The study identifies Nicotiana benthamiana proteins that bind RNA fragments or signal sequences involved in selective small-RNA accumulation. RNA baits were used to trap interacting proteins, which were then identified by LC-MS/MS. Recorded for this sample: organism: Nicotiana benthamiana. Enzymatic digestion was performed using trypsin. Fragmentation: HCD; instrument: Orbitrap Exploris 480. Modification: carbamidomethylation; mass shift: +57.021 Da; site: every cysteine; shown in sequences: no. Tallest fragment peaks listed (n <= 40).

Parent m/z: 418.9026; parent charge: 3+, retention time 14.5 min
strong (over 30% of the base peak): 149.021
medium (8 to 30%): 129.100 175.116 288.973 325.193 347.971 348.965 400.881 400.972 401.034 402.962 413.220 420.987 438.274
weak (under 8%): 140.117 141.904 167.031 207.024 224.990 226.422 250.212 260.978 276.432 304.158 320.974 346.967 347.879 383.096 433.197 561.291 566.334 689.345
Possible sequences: {"RPALQQKEER": "99%"}
Molecular formula: C52H91N19O17
Calculated monoisotopic mass: 1253.6840 Da
Precursor error: +1.5 ppm
Intensity explained: 20%
Observed mass: 1253.686 Da
Fragment annotation:
- 175.116: y1
- 304.158: y2
- 325.193: b3
- 413.220: precursor-NH3+++
- 433.197: y3
- 438.274: b4
- 561.291: y4
- 566.334: b5
- 689.345: y5